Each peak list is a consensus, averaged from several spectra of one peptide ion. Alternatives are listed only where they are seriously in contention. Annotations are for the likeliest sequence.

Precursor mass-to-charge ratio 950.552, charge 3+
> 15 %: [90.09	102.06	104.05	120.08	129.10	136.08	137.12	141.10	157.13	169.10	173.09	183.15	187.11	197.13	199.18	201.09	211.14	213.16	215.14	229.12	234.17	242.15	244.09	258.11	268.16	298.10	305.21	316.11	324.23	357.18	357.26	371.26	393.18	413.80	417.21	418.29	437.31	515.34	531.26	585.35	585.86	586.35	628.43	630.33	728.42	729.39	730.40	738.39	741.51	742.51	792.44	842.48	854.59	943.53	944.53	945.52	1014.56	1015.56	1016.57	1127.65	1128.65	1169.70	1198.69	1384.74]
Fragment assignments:
129.10,b2
104.05,M immonium
Peptide call: AGK[Trimethyl]PLLIIA[Trimethyl]EDVEGEALATLVVNTMR[Trimethyl] (prob. 0.60)

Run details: Species of origin: Escherichia coli. MS2 fragmentation method: HCD. Fragment masses are of low resolution, good to about 0.5 m/z.